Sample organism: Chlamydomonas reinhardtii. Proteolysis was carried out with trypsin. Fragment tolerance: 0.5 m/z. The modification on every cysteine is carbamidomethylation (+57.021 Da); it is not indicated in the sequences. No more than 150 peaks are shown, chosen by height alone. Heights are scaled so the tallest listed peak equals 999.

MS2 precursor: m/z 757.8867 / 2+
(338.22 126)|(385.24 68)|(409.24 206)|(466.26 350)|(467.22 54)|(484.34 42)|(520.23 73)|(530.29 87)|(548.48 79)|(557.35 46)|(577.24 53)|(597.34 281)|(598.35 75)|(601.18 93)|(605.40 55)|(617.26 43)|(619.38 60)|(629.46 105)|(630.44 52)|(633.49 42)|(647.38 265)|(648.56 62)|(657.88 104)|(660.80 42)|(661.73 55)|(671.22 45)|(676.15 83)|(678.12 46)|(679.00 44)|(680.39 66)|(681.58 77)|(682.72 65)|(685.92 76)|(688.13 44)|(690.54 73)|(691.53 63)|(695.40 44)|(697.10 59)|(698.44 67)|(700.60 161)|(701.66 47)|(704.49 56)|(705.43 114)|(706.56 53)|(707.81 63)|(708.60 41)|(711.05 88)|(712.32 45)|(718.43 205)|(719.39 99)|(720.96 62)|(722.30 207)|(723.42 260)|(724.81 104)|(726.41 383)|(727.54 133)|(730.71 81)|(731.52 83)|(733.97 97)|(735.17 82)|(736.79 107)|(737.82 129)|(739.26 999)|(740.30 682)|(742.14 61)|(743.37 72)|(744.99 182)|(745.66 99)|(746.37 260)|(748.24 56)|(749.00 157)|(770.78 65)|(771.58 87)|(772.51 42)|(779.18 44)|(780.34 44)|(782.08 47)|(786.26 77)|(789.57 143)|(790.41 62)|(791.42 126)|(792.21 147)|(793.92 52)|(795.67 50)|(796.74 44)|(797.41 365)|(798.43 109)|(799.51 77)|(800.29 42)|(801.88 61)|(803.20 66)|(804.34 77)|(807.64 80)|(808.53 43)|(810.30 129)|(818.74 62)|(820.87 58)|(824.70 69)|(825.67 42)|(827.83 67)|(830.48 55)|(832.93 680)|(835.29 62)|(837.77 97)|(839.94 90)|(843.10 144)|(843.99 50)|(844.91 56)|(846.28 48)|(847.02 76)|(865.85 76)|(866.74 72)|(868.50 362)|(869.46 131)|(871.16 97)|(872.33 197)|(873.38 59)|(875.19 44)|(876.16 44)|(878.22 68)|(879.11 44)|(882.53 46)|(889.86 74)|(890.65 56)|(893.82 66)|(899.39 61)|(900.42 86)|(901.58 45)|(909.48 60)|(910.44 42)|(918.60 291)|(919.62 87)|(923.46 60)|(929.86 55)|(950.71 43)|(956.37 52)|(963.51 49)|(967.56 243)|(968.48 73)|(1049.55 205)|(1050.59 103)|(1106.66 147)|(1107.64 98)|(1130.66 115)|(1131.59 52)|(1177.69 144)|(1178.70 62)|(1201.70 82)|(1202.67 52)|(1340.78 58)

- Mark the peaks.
  y2 (338.22), y3 (409.24), y4 (466.26), y5 (597.34), y6 (726.41), y7 (797.41), y8 (868.50), y9 (967.56), y10 (1130.66), y11 (1201.70), y12^2+ (657.88), b4 (385.24), b6 (647.38), b7 (718.43), b8 (789.57), b9 (918.60), b10 (1049.55), b11 (1106.66), b12 (1177.69), b13 (1340.78), b5-18 (530.29), b6-18 (629.46), b8-18 (771.58), parent-18^2+ (749.00), y4 isotope (467.22), y5 isotope (598.35), b6-18 isotope (630.44), b6 isotope (648.56), b7 isotope (719.39), y6 isotope (727.54), b8-18 isotope (772.51), b8 isotope (790.41), y7 isotope (798.43), y8 isotope (869.46), b9 isotope (919.62), y9 isotope (968.48), b10 isotope (1050.59), b11 isotope (1107.64), y10 isotope (1131.59), b12 isotope (1178.70), y11 isotope (1202.67)

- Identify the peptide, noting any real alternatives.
  1. SLIAYVAAEMGAYR, probability 0.99